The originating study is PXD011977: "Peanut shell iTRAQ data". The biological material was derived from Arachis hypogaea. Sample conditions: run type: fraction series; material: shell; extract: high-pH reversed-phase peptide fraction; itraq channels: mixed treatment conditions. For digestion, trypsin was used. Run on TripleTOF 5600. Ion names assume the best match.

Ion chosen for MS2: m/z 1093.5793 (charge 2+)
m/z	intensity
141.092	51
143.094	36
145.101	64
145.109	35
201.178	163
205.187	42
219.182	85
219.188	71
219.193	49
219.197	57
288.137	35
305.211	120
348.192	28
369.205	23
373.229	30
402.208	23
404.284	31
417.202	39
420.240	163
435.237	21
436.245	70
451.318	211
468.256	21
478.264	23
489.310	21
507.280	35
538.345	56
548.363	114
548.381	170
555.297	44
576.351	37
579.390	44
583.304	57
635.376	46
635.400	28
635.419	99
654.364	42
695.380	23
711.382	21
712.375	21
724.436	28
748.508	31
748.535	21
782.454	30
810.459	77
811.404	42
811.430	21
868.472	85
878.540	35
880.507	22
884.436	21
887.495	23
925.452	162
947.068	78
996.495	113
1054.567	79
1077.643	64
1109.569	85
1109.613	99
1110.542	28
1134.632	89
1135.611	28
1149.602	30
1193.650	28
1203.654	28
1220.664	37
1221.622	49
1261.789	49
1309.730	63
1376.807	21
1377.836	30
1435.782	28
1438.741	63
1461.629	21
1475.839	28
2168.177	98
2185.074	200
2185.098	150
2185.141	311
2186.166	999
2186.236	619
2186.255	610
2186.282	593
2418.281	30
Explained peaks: cleaved tag (305.211), b1 (420.240), y1 (451.318), y2 (548.363), a2 (555.297), b2 (583.304), y3 (635.400), b5 (925.452), b6 (996.495), y7 (1077.643), b7 (1109.569), y9 (1261.789), y10 (1376.807), b10 (1438.741), y11 (1475.839)
Best candidate: [+304.2054]-DYQVDAITVEISPK[+304.2054] - 0.99
Chemical formula: C84[13C]14H160N22[15N]2O31
Theoretical neutral mass: 2185.2092 Da
Bond coverage: 11 of 13
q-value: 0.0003
Observed mass: 2185.144 Da
Stretches of unproven order: T8-E10